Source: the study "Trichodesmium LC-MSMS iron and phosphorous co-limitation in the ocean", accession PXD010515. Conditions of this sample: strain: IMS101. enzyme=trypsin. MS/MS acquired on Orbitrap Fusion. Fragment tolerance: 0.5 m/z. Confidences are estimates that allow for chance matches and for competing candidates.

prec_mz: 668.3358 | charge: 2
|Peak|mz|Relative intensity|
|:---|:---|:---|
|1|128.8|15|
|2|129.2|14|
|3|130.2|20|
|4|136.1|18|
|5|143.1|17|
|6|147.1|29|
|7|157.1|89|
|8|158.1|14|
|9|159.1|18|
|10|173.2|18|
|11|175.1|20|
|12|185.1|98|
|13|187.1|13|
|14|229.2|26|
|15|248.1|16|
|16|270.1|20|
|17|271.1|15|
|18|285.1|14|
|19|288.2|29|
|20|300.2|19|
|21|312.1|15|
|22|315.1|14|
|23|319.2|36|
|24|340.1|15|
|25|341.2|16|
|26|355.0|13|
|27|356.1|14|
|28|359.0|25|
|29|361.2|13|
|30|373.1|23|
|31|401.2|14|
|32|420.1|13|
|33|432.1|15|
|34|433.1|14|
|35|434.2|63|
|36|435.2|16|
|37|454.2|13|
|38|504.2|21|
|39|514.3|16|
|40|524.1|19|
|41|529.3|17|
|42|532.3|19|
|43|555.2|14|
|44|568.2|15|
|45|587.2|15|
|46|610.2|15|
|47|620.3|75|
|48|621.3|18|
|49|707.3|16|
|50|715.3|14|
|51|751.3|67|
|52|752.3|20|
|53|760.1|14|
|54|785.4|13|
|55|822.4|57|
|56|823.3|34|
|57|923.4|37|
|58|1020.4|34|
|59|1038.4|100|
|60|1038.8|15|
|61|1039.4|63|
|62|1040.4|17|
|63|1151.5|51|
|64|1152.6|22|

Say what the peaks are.
y1+: 147.1
y2+: 248.1
y3+: 319.2
y4+: 434.2
y5+: 620.3
y6+: 751.3
y7+: 822.4
y8+: 923.4
y9+: 1038.4
y10+: 1151.5
b2+: 185.1
b5+: 514.3
a2+: 157.1
a3+: 270.1
imm(W): 159.1
y4+ iso1: 435.2
y5+ iso1: 621.3
y6+ iso1: 752.3
y7+ iso1: 823.3
y10+ iso1: 1152.6

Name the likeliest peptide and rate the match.
1) LAIDTAMWDATK: secure

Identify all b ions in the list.
b2 and b5.